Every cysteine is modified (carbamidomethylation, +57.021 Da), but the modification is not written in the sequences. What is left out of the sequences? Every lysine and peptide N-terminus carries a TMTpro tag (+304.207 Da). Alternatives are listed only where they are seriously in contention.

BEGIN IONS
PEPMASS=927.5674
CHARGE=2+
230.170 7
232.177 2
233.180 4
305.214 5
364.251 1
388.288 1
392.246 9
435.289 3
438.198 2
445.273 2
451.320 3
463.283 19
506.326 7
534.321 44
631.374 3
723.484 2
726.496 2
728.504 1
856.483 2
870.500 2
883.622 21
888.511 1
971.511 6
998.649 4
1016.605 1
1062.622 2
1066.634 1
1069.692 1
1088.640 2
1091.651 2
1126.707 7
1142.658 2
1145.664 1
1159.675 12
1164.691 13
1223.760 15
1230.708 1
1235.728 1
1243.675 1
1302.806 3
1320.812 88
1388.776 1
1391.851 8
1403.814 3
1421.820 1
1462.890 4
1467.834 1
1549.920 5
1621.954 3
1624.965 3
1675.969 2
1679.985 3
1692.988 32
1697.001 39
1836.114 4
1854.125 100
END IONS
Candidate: SAAPPGADKK, probability 0.99
PTMs: only the fixed ones
Share of listed intensity explained: 70%
Cleavages seen: 9 of 9
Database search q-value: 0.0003
Species: Python bivittatus
Neutral mass: 1853.120 Da
Labelled peaks:
451.320	y1
883.622	y2
998.649	y3
1069.692	y4
1126.707	y5
1223.760	y6
1320.812	y7
1391.851	y8
1462.890	y9
392.246	b1
463.283	b2
534.321	b3
631.374	b4
856.483	b7
971.511	b8
1403.814	b9
1302.806	y7-H2O
445.273	b2-H2O
364.251	a1
435.289	a2
506.326	a3
1854.125	p
438.198	int. PPGAD
870.500	int. PPGADK
305.214	cleaved tag

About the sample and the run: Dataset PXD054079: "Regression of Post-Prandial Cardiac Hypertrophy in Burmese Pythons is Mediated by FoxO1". This one is from Python bivittatus. Ventricle lysed in SDS buffer, reduced/alkylated, SP3 digestion with Lys-C/trypsin, TMTpro 16-plex labelling, high-pH reversed-phase fractionation into 12 fractions, nano C18 LC on Q Exactive HF-X, HCD MS2 data-dependent top-15. Recorded for this sample: material: heart ventricle tissue; mixed: pooled feeding timepoints (TMT multiplex). Digestion enzyme: trypsin. Which instrument? Q Exactive HF-X. The software merged each recognised isotope cluster into one peak at charge 1.